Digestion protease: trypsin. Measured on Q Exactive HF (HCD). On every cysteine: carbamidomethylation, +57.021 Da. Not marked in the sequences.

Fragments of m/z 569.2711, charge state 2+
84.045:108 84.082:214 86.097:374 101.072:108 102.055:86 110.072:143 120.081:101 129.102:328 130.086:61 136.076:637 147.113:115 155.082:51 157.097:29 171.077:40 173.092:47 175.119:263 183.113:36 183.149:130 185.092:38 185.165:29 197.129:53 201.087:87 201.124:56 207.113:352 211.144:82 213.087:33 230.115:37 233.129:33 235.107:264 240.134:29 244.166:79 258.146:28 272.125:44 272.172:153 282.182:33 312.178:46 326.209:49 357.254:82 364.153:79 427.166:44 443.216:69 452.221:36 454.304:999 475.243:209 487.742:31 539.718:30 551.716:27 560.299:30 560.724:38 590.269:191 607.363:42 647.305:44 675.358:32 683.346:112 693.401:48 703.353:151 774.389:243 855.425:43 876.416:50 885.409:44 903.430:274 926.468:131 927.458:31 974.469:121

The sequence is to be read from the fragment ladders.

Neutral precursor mass: 1136.528 Da, from m/z 569.2711 at charge 2+.

We read the y series from the C-terminus, starting from water plus a proton (19.018):
y1 175.119: +156.101 = R
y2 312.178: +137.059 = H
y3 475.243: +163.065 = Y
y4 590.269: +115.026 = D
y5 703.353: +113.084 = L/I
y6 774.389: +71.036 = A
y7 903.430: +129.041 = E
y8 974.469: +71.039 = A
The last y ion falls 163.07 short of MH+, which corresponds to Y

Starting from a proton (1.007), the b series reads from the N-terminus:
b2 235.107: +234.100 = a mass that would fit A + Y, or F + S, or H + P
b3 364.153: +129.046 = E

Calculated mass 1136.525 Da; matched peptide YAEALDYHR. These steps cannot tell L from I.

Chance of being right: 99%
Annotation: y(1)+ = 175.119 | y(2)+ = 312.178 | y(3)+ = 475.243 | y(4)+ = 590.269 | y(5)+ = 703.353 | y(6)+ = 774.389 | y(7)+ = 903.430 | y(7)++ = 452.221 | y(8)+ = 974.469 | y(8)++ = 487.742 | b(2)+ = 235.107 | b(3)+ = 364.153 | y(7)-H2O++ = 443.216 | a(2)+ = 207.113 | int. AE-CO = 173.092 | int. AE = 201.087 | int. AEA = 272.125 | immonium E-H2O = 84.045 | immonium L/I = 86.097 | immonium E = 102.055 | immonium H = 110.072 | immonium Y = 136.076